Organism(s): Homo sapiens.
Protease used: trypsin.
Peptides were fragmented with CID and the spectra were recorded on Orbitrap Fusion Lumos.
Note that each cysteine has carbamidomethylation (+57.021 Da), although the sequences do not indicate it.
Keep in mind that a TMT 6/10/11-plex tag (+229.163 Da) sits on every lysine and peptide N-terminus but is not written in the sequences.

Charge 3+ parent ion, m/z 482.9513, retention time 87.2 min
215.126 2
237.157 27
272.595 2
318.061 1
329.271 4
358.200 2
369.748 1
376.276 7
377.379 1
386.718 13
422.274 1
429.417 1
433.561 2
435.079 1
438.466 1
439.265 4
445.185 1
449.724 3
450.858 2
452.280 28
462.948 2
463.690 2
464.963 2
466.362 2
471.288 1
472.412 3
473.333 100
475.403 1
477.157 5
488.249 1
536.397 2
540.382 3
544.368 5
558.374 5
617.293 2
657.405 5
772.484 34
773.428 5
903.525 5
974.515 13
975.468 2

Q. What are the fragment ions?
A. 376.276 is y1 +K, 473.333 is y2 +P, 544.368 is y3 +A, 657.405 is b4, 974.515 is b7 +DMA, 386.718 is y5-H2O++

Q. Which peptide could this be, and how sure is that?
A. QSLVDMAPK (very strong, 99%)